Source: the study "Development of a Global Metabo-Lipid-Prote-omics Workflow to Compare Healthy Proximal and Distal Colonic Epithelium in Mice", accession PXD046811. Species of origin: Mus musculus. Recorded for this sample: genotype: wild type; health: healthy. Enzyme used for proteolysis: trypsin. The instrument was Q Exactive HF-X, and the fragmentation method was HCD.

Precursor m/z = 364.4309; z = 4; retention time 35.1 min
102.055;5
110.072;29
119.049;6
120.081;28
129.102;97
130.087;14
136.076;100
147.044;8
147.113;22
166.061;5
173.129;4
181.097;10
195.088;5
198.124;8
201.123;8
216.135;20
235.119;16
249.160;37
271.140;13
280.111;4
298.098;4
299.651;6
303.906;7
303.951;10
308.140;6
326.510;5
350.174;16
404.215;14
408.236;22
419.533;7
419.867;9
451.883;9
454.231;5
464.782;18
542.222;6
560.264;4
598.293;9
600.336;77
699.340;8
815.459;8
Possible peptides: {"TPHC(+57.02)FLTGHGAEK": "fairly high"}
Formula: C63H95N19O19S
Calculated monoisotopic mass: 1453.6772 Da
Precursor error: +11.8 ppm
Backbone bonds with an ion: 8 of 12
From protein: Isoaspartyl peptidase/L-asparaginase (Asrgl1, Q8C0M9)
Organism: Mus musculus
Observed mass: 1453.694 Da
Annotation:
m/z 102.055: imm(E)
m/z 110.072: imm(H)
m/z 120.081: imm(F)
m/z 129.102: y1-H2O
m/z 130.087: y1-NH3
m/z 147.113: y1
m/z 181.097: y5+++
m/z 271.140: y5++
m/z 299.651: y6++
m/z 350.174: y7++
m/z 404.215: y4
m/z 419.533: y11+++
m/z 419.867: y11+++ isotope
m/z 451.883: y12+++
m/z 560.264: y10++
m/z 598.293: y6
m/z 699.340: y7